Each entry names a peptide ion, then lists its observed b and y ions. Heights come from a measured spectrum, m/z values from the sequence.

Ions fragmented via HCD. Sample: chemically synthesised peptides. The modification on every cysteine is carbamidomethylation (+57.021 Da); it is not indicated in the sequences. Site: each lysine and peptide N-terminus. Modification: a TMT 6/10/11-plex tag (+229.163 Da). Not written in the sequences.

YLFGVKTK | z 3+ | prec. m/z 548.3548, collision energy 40
BEGIN PEAKS
376.276:43 = y1
393.234:100 = b1
417.794:14 = y3++
467.328:10 = y4++
477.323:51 = y2
495.839:38 = y5++
506.318:64 = b2
569.373:63 = y6++
583.871:16 = b6++
625.915:68 = y7++
634.394:7 = b7++
653.386:30 = b3
710.407:37 = b4
809.476:26 = b5
834.581:29 = y3
933.650:5 = y4
990.671:23 = y5
1137.740:13 = y6
1250.824:3 = y7
END PEAKS

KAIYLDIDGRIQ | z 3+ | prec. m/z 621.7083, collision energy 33
BEGIN PEAKS
147.076:17 = y1
260.160:6 = y2
294.218:12 = b1++
329.736:29 = b2++
386.278:69 = b3++
416.262:2 = y3
467.810:48 = b4++
473.283:83 = y4
524.352:33 = b5++
581.865:100 = b6++
587.428:4 = b1
588.310:15 = y5
638.407:16 = b7++
658.465:2 = b2
695.921:89 = b8++
701.394:37 = y6
724.432:5 = b9++
771.549:4 = b3
816.421:23 = y7
929.505:13 = y8
934.613:2 = b4
1092.568:17 = y9
1276.690:2 = y11
END PEAKS

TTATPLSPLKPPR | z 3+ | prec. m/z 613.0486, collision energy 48
BEGIN PEAKS
175.119:32 = y1
272.172:8 = y2
331.218:28 = b1
363.745:2 = y4++
369.224:54 = y3
432.266:50 = b2
468.813:11 = y6++
503.303:87 = b3
512.329:6 = y7++
604.350:100 = b4
617.398:6 = y9++
701.403:2 = b5
726.482:8 = y4
814.487:6 = b6
839.566:4 = y5
901.519:6 = b7
936.619:23 = y6
1023.651:15 = y7
1136.735:6 = y8
1233.788:13 = y9
END PEAKS

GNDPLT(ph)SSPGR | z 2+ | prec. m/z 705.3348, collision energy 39
BEGIN PEAKS
175.119:10 = y1
287.192:4 = b1
329.193:12 = y3
401.235:8 = b2
416.225:4 = y4
503.257:11 = y5
516.262:100 = b3
613.314:2 = b4
726.398:3 = b5
END PEAKS

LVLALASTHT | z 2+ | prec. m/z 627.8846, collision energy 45
BEGIN PEAKS
257.124:18 = y2
343.254:52 = b1
442.323:59 = b2
555.407:62 = b3
626.444:100 = b4
739.528:35 = b5
810.565:16 = b6
897.597:4 = b7
END PEAKS

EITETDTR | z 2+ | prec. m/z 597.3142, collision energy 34
BEGIN PEAKS
175.119:5 = y1
276.167:100 = y2
359.213:7 = b1
472.297:5 = b2
492.241:3 = y4
573.345:3 = b3
702.387:6 = b4
722.332:1 = y6
803.435:2 = b5
835.416:2 = y7
918.462:40 = b6
END PEAKS

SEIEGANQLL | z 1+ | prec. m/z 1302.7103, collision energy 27
BEGIN PEAKS
317.202:5 = b1
446.245:25 = b2
559.329:35 = b3
688.371:71 = b4
744.389:4 = y7
745.393:24 = b5
816.430:60 = b6
857.473:5 = y8
930.473:40 = b7
986.515:2 = y9
1058.532:91 = b8
1171.616:100 = b9
END PEAKS

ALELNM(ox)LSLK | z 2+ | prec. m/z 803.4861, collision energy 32
BEGIN PEAKS
301.207:65 = b1
376.276:85 = y1
414.291:50 = b2
489.360:35 = y2
543.334:100 = b3
576.392:60 = y3
656.418:53 = b4
689.476:37 = y4
770.461:45 = b5
836.511:10 = y5
917.496:17 = b6
950.554:20 = y6
1030.580:13 = b7
1063.638:18 = y7
1117.612:13 = b8
1192.681:12 = y8
1230.697:10 = b9
1305.765:14 = y9
END PEAKS